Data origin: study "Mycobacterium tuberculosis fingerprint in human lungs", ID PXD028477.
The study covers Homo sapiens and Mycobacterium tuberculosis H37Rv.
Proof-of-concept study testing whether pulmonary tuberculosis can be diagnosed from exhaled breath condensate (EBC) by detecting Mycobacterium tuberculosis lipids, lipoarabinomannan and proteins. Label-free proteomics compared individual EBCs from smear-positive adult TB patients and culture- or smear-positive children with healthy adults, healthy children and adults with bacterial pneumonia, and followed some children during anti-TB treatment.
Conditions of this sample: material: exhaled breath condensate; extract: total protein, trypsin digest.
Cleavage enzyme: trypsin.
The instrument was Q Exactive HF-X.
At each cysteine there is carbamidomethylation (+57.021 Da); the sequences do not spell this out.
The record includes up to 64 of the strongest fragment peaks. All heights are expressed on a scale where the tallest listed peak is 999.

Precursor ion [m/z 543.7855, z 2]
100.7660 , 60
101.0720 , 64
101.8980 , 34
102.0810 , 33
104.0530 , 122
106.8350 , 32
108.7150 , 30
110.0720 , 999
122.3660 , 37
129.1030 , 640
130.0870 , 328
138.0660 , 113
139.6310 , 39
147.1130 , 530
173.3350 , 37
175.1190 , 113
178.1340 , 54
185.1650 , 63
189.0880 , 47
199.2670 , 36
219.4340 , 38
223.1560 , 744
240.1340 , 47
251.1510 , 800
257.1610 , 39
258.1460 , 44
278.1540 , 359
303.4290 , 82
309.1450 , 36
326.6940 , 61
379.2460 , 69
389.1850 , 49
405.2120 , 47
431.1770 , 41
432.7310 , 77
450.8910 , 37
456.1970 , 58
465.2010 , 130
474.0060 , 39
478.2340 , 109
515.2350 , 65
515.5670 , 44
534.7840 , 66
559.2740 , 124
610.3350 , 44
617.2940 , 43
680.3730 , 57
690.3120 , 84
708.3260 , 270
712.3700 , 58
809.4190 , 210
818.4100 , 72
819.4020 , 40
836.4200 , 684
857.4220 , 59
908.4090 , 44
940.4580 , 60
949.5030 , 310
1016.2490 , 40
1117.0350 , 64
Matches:
* HLKTEAEMK, probability 0.99
Mods: none
Chemical formula: C46H79N13O15S
Mass error: +2.3 ppm
Explained intensity: 76%
Interpreted peaks:
147.11,y(1) +K
278.15,y(2) +M
478.23,y(4) +AE
708.33,y(6) +TE
836.42,y(7) +K
949.50,y(8) +L
251.15,b(2) +HL
379.25,b(3) +K
680.37,b(6) +TEA
809.42,b(7) +E
405.21,b(7)^2
940.46,b(8) +M
129.10,y(1)-H2O
130.09,y(1)-NH3
389.19,y(3)-H2O
690.31,y(6)-H2O
818.41,y(7)-H2O
223.16,a(2)
534.78,parent-H2O^2
431.18,internal TEAE
104.05,imm(M)
110.07,imm(H)